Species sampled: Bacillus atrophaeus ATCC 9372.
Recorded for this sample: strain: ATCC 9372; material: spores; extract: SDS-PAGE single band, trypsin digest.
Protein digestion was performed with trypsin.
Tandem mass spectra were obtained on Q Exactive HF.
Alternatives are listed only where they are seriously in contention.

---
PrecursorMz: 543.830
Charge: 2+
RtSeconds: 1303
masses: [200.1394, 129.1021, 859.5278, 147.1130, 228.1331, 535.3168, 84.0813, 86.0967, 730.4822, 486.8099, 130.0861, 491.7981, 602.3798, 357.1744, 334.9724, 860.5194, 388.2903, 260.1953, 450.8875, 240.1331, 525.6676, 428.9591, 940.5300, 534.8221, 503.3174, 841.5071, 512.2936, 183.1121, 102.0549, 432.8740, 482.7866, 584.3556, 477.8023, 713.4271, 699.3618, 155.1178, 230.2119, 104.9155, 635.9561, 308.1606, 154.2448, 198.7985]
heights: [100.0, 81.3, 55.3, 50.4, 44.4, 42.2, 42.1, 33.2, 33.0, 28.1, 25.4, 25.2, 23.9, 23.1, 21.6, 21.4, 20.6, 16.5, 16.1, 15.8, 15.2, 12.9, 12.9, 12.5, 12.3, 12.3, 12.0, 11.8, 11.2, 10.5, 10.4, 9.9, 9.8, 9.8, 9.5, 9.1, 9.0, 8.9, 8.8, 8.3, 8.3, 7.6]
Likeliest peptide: NLEKVDKLK
Estimated confidence: 99%
Calculated mass: 1085.6445 Da; Explained intensity: 73%; Protein match: Ion channel associated enzyme (BATR1942_20010, A0ABM5M4F4); Protein positions: 241-249; Species: Bacillus atrophaeus; Measured neutral mass: 1085.645 Da
Fragment matches: 200.1394 is a2, 129.1021 is y1-H2O, 859.5278 is y7, 147.1130 is y1, 228.1331 is b2, 535.3168 is precursor-NH3++, 84.0813 is Imm-K-NH3, 86.0967 is Imm-L/I, 730.4822 is y6, 486.8099 is y8++, 130.0861 is y1-NH3, 602.3798 is y5, 357.1744 is b3, 388.2903 is y3, 260.1953 is y2, 940.5300 is b8, 534.8221 is precursor-H2O++, 503.3174 is y4, 841.5071 is y7-H2O, 102.0549 is Imm-E, 477.8023 is y8-H2O++, 699.3618 is b6